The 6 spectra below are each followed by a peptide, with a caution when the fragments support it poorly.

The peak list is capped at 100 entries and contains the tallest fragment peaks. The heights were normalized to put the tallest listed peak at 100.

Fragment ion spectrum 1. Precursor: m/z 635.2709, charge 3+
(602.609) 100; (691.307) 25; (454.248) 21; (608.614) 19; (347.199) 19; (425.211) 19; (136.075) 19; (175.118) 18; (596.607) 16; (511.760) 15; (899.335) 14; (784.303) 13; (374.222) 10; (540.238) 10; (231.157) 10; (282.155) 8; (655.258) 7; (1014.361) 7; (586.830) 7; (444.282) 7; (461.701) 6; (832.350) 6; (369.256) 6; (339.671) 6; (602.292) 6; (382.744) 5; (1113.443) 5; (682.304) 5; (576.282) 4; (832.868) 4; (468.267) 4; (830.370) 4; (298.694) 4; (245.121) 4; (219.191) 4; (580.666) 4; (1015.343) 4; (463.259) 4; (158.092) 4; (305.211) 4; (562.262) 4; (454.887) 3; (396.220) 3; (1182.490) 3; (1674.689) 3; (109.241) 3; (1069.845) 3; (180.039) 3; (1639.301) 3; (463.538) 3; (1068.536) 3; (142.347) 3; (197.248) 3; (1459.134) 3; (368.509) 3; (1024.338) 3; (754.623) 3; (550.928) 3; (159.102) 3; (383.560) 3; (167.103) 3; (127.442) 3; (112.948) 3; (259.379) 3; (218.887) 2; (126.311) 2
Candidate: [+304.2054]-RYS[+79.9663]VDDEDDYSR - 0.99
PTMs: an iTRAQ 8-plex tag on the N-terminus and phosphorylation on S3 | Elemental formula: C69[13C]7H115N21[15N]O33P | Precursor error: -1.6 ppm | Bond coverage: 9 of 11
Peak labels:
| m/z | ion |
|---|---|
| 136.075 | Imm-Y |
| 158.092 | y1-NH3+ |
| 175.118 | y1+ |
| 231.157 | b1++ |
| 245.121 | y2-NH3+ |
| 305.211 | tag ion |
| 347.199 | b3-H3PO4++ |
| 425.211 | y3+ |
| 454.248 | b5-H3PO4++ |
| 511.760 | b6-H3PO4++ |
| 540.238 | y4+ |
| 576.282 | b7-H3PO4++ |
| 602.609 | precursor-H3PO4+++ |
| 655.258 | y5+ |
| 691.307 | b9-H3PO4++ |
| 784.303 | y6+ |
| 899.335 | y7+ |
| 1014.361 | y8+ |
| 1113.443 | y9+ |

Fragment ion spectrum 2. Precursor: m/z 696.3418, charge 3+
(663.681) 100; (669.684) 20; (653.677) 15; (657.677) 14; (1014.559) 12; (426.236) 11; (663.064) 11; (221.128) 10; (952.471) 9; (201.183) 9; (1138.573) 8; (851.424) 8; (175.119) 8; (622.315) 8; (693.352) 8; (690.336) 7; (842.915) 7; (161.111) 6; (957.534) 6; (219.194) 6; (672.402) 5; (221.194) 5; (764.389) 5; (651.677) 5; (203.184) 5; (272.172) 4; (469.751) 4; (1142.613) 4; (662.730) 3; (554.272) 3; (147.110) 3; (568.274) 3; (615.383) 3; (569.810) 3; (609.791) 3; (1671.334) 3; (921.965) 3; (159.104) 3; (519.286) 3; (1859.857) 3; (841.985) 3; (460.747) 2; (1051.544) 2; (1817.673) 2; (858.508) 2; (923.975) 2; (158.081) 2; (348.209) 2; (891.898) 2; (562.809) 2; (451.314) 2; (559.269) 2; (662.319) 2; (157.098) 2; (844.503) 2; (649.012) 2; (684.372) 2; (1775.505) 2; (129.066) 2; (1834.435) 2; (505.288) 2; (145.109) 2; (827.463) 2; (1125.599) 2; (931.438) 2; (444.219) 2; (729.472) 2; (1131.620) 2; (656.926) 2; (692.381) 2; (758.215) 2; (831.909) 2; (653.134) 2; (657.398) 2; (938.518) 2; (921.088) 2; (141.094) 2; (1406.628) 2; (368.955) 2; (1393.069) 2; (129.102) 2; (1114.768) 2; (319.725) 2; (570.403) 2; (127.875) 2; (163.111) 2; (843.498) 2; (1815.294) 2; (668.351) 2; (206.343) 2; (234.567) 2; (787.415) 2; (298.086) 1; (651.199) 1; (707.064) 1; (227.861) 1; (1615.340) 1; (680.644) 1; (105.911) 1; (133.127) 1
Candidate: [+304.2054]-SFRSS[+79.9663]SVTSAASSSVSR - 0.55 or [+304.2054]-SFRS[+79.9663]SSVTSAASSSVSR - 0.25 or [+304.2054]-S[+79.9663]FRSSSVTSAASSSVSR - 0.15
The fragments leave the site open.
Peak labels (best match):
| m/z | ion |
|---|---|
| 175.119 | y1+ |
| 348.209 | b3++ |
| 426.236 | b5-H3PO4++ |
| 469.751 | b6-H3PO4++ |
| 519.286 | b7-H3PO4++ |
| 559.269 | b7-H2O++ |
| 568.274 | b7++ |
| 609.791 | b8-H2O++ |
| 622.315 | y6+ |
| 662.319 | b9++ |
| 663.681 | precursor-H3PO4+++ |
| 684.372 | b11-H3PO4++ |
| 690.336 | precursor-H2O+++ |
| 693.352 | y7+ |
| 764.389 | y8+ |
| 851.424 | y9+ |
| 931.438 | b5-H2O+ |
| 952.471 | y10+ |
| 1051.544 | y11+ |
| 1138.573 | y12+ |

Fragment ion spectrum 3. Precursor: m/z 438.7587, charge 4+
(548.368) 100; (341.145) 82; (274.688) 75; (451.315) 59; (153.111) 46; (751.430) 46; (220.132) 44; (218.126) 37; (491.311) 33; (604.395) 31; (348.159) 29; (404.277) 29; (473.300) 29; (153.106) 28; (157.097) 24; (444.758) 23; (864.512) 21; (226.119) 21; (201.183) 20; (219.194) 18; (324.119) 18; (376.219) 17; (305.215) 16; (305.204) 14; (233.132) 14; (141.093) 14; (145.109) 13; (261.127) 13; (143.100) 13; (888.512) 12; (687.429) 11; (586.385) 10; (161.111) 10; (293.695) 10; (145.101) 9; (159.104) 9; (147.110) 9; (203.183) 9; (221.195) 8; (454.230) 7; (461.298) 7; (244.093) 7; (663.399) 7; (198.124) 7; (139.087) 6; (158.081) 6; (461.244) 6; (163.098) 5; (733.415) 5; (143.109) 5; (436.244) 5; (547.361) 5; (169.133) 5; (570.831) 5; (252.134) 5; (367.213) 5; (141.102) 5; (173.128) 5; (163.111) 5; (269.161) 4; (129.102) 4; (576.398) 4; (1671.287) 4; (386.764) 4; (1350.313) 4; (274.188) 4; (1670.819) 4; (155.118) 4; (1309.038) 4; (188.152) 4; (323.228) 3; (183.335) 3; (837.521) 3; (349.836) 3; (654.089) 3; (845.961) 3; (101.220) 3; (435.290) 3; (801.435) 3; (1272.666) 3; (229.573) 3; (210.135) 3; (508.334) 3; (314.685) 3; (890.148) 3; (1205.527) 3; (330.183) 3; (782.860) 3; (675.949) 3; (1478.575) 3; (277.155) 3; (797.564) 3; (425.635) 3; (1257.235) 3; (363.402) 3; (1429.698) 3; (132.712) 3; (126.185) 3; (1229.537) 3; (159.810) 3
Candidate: [+304.2054]-VSIM[+15.9949]LPQDPK[+304.2054] - 0.99
PTMs: an iTRAQ 8-plex tag on the N-terminus, oxidation on M4 and an iTRAQ 8-plex tag on K10 | Elemental formula: C64[13C]14H134N18[15N]2O22S | Precursor error: -3.2 ppm | Bond coverage: 8 of 9
Peak labels:
| m/z | ion |
|---|---|
| 274.688 | y2++ |
| 305.215 | tag ion |
| 341.145 | int PQD |
| 348.159 | int SIM[+15.9949] |
| 404.277 | b1+ |
| 436.244 | y5-NH3++ |
| 444.758 | y5++ |
| 451.315 | y1+ |
| 454.230 | int LPQD |
| 461.244 | int SIM[+15.9949]L |
| 473.300 | b2-H2O+ |
| 491.311 | b2+ |
| 548.368 | y2+ |
| 576.398 | a3+ |
| 586.385 | b3-H2O+ |
| 604.395 | b3+ |
| 663.399 | y3+ |
| 687.429 | b4-CH4SO+ |
| 733.415 | b4-H2O+ |
| 751.430 | b4+ |
| 864.512 | b5+ |
| 888.512 | y5+ |

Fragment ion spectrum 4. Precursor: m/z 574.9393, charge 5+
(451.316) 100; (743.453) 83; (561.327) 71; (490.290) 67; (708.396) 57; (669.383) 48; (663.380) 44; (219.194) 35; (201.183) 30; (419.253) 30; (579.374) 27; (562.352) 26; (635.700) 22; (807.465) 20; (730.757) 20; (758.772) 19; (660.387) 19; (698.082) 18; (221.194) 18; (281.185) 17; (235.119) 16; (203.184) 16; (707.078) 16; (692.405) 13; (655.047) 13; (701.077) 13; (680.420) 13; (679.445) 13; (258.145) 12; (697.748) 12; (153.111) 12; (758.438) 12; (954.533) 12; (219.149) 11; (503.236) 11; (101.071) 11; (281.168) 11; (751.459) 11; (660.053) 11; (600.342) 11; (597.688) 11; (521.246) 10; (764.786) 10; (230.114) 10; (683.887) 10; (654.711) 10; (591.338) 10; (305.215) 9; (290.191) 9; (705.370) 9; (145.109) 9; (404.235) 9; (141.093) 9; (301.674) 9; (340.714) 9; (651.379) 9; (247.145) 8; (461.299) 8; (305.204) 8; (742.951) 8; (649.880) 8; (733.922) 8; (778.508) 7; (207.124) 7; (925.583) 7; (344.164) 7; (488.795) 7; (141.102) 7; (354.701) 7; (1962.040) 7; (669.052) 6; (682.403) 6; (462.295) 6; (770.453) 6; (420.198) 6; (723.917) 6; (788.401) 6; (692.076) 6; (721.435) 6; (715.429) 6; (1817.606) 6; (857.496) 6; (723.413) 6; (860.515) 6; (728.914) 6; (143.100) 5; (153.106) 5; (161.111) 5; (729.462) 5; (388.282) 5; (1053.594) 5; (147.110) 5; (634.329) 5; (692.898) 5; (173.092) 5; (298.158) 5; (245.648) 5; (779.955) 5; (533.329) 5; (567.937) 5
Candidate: [+304.2054]-NAAFVFVK[+304.2054]PHANTLATQK[+304.2054] at M+1 - 0.95
PTMs: an iTRAQ 8-plex tag on the N-terminus, an iTRAQ 8-plex tag on K8 and an iTRAQ 8-plex tag on K18 | Elemental formula: C111[13C]21H213N34[15N]3O33 | Bond coverage: 16 of 17
Peak labels:
| m/z | ion |
|---|---|
| 101.071 | Imm-Q |
| 173.092 | int AT |
| 207.124 | int PH-CO |
| 219.149 | int FV-CO |
| 230.114 | int TQ |
| 235.119 | int PH |
| 247.145 | int FV |
| 290.191 | y2++ |
| 305.215 | tag ion |
| 340.714 | y3++ |
| 419.253 | b1+ |
| 420.198 | int PHAN |
| 451.316 | y1+ |
| 462.295 | a2+ |
| 490.290 | b2+ |
| 521.246 | int PHANT |
| 533.329 | a3+ |
| 561.327 | b3+ |
| 562.352 | y2-NH3+ |
| 579.374 | y2+ |
| 597.688 | b11+++ |
| 634.329 | int PHANTL |
| 635.700 | b12+++ |
| 669.383 | b13+++ |
| 679.445 | int FVK[+304.2054] |
| 680.420 | y3+ |
| 683.887 | y10-H2O++ |
| 692.898 | y10++ |
| 707.078 | b14+++ |
| 708.396 | b4+ |
| 721.435 | y14+++ |
| 730.757 | b15+++ |
| 743.453 | b8++ |
| 751.459 | y4+ |
| 770.453 | y15+++ |
| 778.508 | int VFVK[+304.2054] |
| 807.465 | b5+ |
| 860.515 | b10++ |
| 954.533 | b6+ |
| 1053.594 | b7+ |

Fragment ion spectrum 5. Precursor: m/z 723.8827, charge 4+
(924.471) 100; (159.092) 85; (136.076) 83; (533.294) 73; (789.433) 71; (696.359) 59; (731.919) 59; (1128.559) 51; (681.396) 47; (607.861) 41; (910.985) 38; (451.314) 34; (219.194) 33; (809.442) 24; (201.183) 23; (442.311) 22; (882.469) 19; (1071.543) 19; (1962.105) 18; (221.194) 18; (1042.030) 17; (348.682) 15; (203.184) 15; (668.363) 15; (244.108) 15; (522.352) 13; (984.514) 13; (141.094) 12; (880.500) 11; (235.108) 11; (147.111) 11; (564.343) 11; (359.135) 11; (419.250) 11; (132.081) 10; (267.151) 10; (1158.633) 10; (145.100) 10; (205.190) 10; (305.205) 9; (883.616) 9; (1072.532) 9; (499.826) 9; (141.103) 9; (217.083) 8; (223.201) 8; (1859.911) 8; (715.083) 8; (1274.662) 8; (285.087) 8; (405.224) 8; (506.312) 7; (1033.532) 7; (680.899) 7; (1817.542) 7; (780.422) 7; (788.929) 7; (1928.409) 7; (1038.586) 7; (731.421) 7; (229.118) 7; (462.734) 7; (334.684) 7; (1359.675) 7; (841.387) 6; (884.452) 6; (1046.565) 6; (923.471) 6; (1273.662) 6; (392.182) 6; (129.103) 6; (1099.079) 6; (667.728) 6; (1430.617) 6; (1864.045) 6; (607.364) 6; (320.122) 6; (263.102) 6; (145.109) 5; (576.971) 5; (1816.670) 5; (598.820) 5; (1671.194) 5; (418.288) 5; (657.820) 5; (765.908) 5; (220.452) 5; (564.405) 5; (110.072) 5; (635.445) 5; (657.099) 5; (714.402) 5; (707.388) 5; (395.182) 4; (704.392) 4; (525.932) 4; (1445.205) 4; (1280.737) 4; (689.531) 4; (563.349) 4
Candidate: [+304.2054]-NNYLDFGWDTFSEDK[+304.2054]K[+304.2054] at M+1 - 0.99
PTMs: an iTRAQ 8-plex tag on the N-terminus, an iTRAQ 8-plex tag on K15 and an iTRAQ 8-plex tag on K16 | Elemental formula: C111[13C]21H195N30[15N]3O39 | Bond coverage: 15 of 15 | Taxon: Phaeodactylum tricornutum
Peak labels:
| m/z | ion |
|---|---|
| 136.076 | Imm-Y |
| 159.092 | Imm-W |
| 217.083 | int DT |
| 229.118 | int LD |
| 235.108 | int FS |
| 244.108 | int GW |
| 263.102 | int DF |
| 320.122 | int DFG |
| 359.135 | int GWD |
| 392.182 | int YLD |
| 419.250 | b1+ |
| 442.311 | y2++ |
| 451.314 | y1+ |
| 499.826 | y3++ |
| 533.294 | b2+ |
| 564.343 | y4++ |
| 607.861 | y5++ |
| 668.363 | a3+ |
| 681.396 | y6++ |
| 696.359 | b3+ |
| 731.919 | y7++ |
| 780.422 | y8-H2O++ |
| 789.433 | y8++ |
| 809.442 | b4+ |
| 882.469 | y9++ |
| 883.616 | y2+ |
| 910.985 | y10++ |
| 924.471 | b5+ |
| 984.514 | y11++ |
| 1042.030 | y12++ |
| 1071.543 | b6+ |
| 1072.532 | b6+ 13C |
| 1128.559 | b7+ |

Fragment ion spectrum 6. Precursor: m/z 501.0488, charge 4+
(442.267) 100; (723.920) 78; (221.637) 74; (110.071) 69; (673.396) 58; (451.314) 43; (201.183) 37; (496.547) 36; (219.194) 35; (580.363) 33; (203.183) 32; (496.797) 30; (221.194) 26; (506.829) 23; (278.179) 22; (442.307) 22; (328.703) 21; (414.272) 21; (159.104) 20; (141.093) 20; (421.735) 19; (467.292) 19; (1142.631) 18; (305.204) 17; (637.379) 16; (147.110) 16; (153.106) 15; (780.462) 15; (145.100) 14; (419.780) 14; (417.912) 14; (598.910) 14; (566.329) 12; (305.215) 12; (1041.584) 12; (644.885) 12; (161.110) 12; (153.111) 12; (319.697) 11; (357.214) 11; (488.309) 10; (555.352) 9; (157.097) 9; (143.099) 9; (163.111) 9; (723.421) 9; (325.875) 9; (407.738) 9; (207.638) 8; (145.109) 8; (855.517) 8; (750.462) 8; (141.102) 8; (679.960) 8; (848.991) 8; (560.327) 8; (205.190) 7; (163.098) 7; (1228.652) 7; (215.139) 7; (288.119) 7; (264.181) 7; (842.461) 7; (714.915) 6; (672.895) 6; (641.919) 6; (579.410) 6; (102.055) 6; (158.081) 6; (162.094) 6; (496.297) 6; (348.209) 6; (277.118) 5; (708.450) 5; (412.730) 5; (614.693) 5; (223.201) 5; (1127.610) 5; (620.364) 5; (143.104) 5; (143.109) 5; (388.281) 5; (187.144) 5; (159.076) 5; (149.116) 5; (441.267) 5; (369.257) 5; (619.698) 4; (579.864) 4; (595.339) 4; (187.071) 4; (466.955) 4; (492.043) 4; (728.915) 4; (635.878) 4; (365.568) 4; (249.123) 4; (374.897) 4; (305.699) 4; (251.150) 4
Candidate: [+304.2054]-HLTGEFEK[+304.2054]K[+304.2054] - 0.99
PTMs: an iTRAQ 8-plex tag on the N-terminus, an iTRAQ 8-plex tag on K8 and an iTRAQ 8-plex tag on K9 | Elemental formula: C70[13C]21H149N22[15N]3O24 | Precursor error: -8.1 ppm | Bond coverage: 8 of 8
Peak labels:
| m/z | ion |
|---|---|
| 102.055 | Imm-E |
| 110.071 | Imm-H |
| 159.076 | int TG |
| 187.071 | int GE |
| 187.144 | int LT-CO |
| 215.139 | int LT |
| 221.637 | b1++ |
| 249.123 | int EF-CO |
| 277.118 | int EF |
| 278.179 | b2++ |
| 288.119 | int TGE |
| 305.215 | tag ion |
| 319.697 | b3-H2O++ |
| 328.703 | b3++ |
| 348.209 | b4-H2O++ |
| 357.214 | b4++ |
| 412.730 | b5-H2O++ |
| 414.272 | a1+ |
| 421.735 | b5++ |
| 442.267 | b1+ |
| 442.307 | y2++ |
| 451.314 | y1+ |
| 496.547 | precursor-H2O++++ |
| 496.797 | precursor-NH3++++ |
| 506.829 | y3++ |
| 555.352 | b2+ |
| 580.363 | y4++ |
| 635.878 | y5-H2O++ |
| 644.885 | y5++ |
| 673.396 | y6++ |
| 714.915 | y7-H2O++ |
| 723.920 | y7++ |
| 780.462 | y8++ |
| 842.461 | b5+ |

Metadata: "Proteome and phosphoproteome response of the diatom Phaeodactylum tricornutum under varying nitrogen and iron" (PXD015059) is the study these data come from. The sample was taken from Phaeodactylum tricornutum. Data were collected on LTQ Orbitrap Velos.